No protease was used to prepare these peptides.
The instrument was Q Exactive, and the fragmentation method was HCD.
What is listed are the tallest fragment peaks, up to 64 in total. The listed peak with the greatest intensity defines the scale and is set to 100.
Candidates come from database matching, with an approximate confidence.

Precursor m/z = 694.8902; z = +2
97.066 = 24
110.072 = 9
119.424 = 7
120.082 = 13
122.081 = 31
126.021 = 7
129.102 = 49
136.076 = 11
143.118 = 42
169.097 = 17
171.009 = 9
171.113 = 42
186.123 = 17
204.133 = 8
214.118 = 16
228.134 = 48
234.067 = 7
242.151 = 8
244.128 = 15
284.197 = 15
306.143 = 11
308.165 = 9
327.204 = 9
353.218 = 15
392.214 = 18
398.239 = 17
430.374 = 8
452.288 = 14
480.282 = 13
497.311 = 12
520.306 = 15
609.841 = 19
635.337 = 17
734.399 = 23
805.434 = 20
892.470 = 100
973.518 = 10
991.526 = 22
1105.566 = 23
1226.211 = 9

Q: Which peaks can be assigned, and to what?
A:
204.133 → y2 +GK
392.214 → y4 +ST
520.306 → y5 +K
635.337 → y6 +D
734.399 → y7 +V
805.434 → y8 +A
892.470 → y9 +S
991.526 → y10 +V
1105.566 → y11 +N
609.841 → y12²⁺ +L
171.113 → b2 +GI
284.197 → b3 +L
398.239 → b4 +N
497.311 → b5 +V
129.102 → y1-H2O
186.123 → y2-H2O
973.518 → y10-H2O
480.282 → b5-NH3
143.118 → a2
214.118 → int(NV)
228.134 → int(LN)
244.128 → int(DK)
327.204 → int(LNV)

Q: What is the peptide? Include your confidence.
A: GILNVSAVDKSTGK [99%]

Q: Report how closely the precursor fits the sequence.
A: Compared with the calculated m/z (694.8908), the error amounts to -0.9 ppm.